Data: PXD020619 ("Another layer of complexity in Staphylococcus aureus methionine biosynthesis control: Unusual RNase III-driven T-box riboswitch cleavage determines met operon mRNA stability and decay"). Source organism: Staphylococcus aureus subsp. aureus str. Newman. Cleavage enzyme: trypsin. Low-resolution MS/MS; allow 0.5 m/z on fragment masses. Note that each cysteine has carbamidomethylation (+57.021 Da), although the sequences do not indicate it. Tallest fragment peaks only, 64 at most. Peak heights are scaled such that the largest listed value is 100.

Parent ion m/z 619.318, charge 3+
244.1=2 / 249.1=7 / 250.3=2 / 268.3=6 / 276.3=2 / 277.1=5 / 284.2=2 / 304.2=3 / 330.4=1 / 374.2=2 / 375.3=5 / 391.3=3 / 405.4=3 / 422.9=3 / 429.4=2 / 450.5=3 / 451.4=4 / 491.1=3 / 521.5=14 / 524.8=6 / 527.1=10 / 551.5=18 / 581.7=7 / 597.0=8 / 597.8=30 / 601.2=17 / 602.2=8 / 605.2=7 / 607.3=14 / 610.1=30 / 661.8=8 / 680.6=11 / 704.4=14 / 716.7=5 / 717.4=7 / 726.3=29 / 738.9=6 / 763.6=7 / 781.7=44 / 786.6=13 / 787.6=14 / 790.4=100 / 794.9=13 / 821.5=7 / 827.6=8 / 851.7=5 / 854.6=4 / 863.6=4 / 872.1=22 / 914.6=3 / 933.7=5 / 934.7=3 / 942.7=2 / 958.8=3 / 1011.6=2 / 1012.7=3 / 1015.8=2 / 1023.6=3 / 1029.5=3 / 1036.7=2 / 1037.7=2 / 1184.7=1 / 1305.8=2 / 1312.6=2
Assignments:
ion	m/z
y2	268.3
y5(2+)	276.3
b2	277.1
b3	405.4
y5	551.5
y11(2+)	605.2
y6	680.6
y13(2+)	726.3
y14-18(2+)	781.7
y14(2+)	790.4
b14(2+)	794.9
y7	827.6
b15(2+)	851.7
y15(2+)	872.1
y8	914.6
b8	942.7
b9-18	1011.6
y9	1015.8
b9	1029.5
Candidate sequences:
1. LYQENGK(+8)TSFEPADLK(+8) - very strong, 99%
Mods: a heavy SILAC label on K7 and a heavy SILAC label on K16
Formula: C70[13C]12H126N16[15N]4O28
Cleavages seen: 11 of 15
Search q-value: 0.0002
Protein: Uncharacterized protein (NWMN_1746, A0A0H3KHB9)
Protein positions: 154-169
Order taken from the database: E4-N5, G6-K7, P12-D14